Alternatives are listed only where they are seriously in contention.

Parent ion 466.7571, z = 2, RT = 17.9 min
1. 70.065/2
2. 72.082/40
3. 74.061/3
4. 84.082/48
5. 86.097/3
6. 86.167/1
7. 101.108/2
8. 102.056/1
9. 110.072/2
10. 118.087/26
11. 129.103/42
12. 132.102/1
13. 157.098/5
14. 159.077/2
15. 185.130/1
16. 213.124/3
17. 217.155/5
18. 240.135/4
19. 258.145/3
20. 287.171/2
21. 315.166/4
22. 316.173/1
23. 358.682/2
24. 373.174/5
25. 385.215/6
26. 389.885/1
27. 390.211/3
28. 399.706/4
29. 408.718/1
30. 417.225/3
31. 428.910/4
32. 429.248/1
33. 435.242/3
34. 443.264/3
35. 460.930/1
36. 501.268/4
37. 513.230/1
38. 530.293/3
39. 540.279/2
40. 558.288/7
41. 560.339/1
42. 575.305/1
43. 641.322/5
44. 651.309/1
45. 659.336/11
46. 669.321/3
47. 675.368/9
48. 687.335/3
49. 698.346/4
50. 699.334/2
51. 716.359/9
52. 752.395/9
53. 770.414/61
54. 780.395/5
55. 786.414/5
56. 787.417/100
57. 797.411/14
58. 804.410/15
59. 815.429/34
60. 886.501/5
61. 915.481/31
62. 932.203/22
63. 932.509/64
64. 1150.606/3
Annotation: 118.087 (y1 +V) | 217.155 (y2 +V) | 560.339 (y6) | 675.368 (y7 +D) | 804.410 (y8 +E) | 258.145 (b2 +KE) | 373.174 (b3 +D) | 501.268 (b4 +K) | 558.288 (b5 +G) | 659.336 (b6 +T) | 716.359 (b7 +G) | 358.682 (b7(2+)) | 815.429 (b8 +V) | 240.135 (b2-18) | 540.279 (b5-18) | 641.322 (b6-18) | 698.346 (b7-18) | 699.334 (b7-17) | 797.411 (b8-18) | 399.706 (b8-17(2+)) | 101.108 (a1) | 530.293 (a5) | 932.509 (p) | 287.171 (internal KGT) | 315.166 (internal GTGV) | 72.082 (V immonium) | 74.061 (T immonium) | 84.082 (K-17 immonium) | 102.056 (E immonium)
Candidate: KEDKGTGVV 99%
Monoisotopic mass: 931.4975 Da
Precursor error: +2.3 ppm
Intensity explained: 50%
Source protein: Leucine--tRNA ligase, cytoplasmic (LARS1, Q9P2J5)
Location: 381-389
Organism: Homo sapiens
Neutral mass: 931.500 Da

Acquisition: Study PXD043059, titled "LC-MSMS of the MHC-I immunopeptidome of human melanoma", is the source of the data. This one is from Homo sapiens. Sample details: extract: MHC class I immunoprecipitated peptides. Keep in mind that nobody digested this sample with a protease before measuring it. Source instrument: orbitrap.